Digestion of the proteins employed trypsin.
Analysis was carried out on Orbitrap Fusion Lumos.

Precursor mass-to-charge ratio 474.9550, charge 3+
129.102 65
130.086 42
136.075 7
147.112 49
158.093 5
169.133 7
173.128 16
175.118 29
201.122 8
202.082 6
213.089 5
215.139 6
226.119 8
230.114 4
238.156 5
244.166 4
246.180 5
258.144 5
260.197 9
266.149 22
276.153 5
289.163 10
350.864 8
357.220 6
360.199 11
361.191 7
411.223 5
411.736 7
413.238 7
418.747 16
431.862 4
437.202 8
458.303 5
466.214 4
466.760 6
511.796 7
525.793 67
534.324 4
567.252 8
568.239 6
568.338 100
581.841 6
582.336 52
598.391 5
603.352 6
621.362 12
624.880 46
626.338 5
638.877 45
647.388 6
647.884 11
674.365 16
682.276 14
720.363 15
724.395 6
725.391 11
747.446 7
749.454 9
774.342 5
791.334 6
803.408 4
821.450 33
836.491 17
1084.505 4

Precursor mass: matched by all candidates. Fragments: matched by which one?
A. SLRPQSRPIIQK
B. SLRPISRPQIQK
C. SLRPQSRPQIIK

Candidate C.

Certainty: 99%
Explained peaks:
b9++	525.793
y1-H2O	129.102
b5	582.336
y1	147.112
b11++	638.877
y1-NH3	130.086
a2	173.128
y2	260.197
b2	201.122
b7++	413.238
b3	357.220
y5	598.391